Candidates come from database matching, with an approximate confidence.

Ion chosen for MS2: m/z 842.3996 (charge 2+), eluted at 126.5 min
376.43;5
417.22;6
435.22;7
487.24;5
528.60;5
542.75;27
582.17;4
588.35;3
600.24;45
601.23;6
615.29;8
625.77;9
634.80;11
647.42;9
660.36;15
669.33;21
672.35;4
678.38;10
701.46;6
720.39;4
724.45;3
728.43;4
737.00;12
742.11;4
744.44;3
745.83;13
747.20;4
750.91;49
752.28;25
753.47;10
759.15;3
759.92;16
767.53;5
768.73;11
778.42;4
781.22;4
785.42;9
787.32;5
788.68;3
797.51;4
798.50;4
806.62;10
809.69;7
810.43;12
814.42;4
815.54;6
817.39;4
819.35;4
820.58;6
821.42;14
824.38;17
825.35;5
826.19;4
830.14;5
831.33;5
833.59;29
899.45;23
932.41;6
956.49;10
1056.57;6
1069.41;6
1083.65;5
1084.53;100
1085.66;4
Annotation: 600.24 y5, 728.43 y6, 785.42 y7, 932.41 y8, 1069.41 y9, 487.24 b2, 615.29 b3, 752.28 b4, 899.45 b5, 956.49 b6, 1084.53 b7, 542.75 b7^2+, 634.80 b9^2+, 678.38 b10^2+, 759.92 b11^2+, 750.91 b11-H2O^2+, 724.45 a4, 1056.57 a7, 833.59 precursor-H2O^2+, 601.23 y5 13C, 753.47 b4 13C, 1085.66 b7 13C
What it could be: {"(+229.16)-EQQHFGQPSSYF": 0.99}
Mods: a TMT 6/10/11-plex tag on the N-terminus
Chemical formula: C74[13C]4H107N18[15N]O23
Precursor error: -2.7 ppm
Cleavages seen: 9 of 11
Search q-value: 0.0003
Cleavage: one end was not made by the enzyme

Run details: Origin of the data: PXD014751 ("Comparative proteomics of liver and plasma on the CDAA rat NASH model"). The biological source of the sample is Rattus norvegicus. The sample: strain: Han Wistar (RjHan:WI); time: 12 weeks on diet; diet: CDAA and CSAA animals mixed in one TMT plex. The enzyme used for digestion was trypsin. Fragmentation was carried out by CID, with Orbitrap Fusion Lumos as the instrument. Expect fragment mass errors of up to 0.5 m/z.